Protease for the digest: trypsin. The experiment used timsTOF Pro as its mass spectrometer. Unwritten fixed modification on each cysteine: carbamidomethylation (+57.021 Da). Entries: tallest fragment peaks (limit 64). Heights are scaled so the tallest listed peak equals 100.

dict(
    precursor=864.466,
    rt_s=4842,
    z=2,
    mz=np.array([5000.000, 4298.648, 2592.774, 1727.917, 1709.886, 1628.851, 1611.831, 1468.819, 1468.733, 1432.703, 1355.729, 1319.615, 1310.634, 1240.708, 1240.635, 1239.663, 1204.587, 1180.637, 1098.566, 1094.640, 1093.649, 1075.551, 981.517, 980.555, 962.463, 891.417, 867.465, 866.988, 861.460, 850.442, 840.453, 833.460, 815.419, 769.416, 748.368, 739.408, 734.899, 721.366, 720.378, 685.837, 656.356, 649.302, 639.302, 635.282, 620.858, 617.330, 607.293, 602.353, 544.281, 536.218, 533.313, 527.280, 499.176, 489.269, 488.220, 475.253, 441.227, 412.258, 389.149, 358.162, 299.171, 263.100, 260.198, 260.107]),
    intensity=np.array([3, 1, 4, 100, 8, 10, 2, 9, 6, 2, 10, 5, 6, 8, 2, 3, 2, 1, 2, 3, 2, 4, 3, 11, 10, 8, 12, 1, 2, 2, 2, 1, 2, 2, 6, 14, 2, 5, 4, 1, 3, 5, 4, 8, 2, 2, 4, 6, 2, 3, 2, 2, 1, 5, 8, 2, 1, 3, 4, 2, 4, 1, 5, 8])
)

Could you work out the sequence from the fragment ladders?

From precursor m/z 864.466 and charge 2+, the neutral mass comes to 1726.917 Da.

y series, C-terminal residue first, counted from water plus a proton (19.018):
y2 260.198: +241.180 = tentatively K + L/I, order unknown
y4 489.269: +229.071 = tentatively D + N, order unknown
y5 602.353: +113.084 = L/I
y6 739.408: +137.055 = H
y7 867.465: +128.057 = Q
y8 980.555: +113.090 = L/I
y9 1093.649: +113.094 = L/I
y10 1240.708: +147.059 = F
y11 1355.729: +115.021 = D
y12 1468.819: +113.090 = L/I
y13 1628.851: +160.032 = C(+57.02)
Delta mass, final y ion to intact peptide (MH+): 99.07 = V

The b series goes from the N-terminus, and its starting value is a proton (1.007):
b2 260.107: +259.100 = tentatively C(+57.02) + V, or M + Q, order unknown
b4 488.220: +228.113 = tentatively D + L/I, or E + V, or M + P, order unknown
b5 635.282: +147.062 = F
b6 748.368: +113.086 = L/I
b7 861.460: +113.092 = L/I
b? 1239.663: +378.203 = a gap, left open
b? 1468.733: +229.070 = tentatively D + N, order unknown
Remainder from the last b ion to MH+ minus water: 241.18 = tentatively K + L/I, order unknown

So far the sequence reads VCLDFLLQHL{229.070}{241.180}, with masses in place of the unread parts. Mass does not tell L from I, so L stands for either.

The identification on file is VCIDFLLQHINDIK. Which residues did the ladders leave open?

ND weighs 229.070, for the gap of 229.070.
IK weighs 241.179, for the gap of 241.180.
Its calculated mass is 1726.908 Da, and the precursor gives 1726.917.

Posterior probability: 99%
Fragment matches: {"260.107": "b2", "260.198": "y2", "389.149": "internal CID", "488.220": "b4", "489.269": "y4", "536.218": "internal CIDF", "602.353": "y5", "607.293": "a5", "620.858": "y10++", "635.282": "b5", "720.378": "a6", "739.408": "y6", "748.368": "b6", "833.460": "a7", "850.442": "y7-NH3", "861.460": "b7", "867.465": "y7", "980.555": "y8", "1093.649": "y9", "1239.663": "b10", "1240.708": "y10", "1355.729": "y11", "1468.733": "b12", "1468.819": "y12", "1611.831": "y13-NH3", "1628.851": "y13", "1727.917": "precursor"}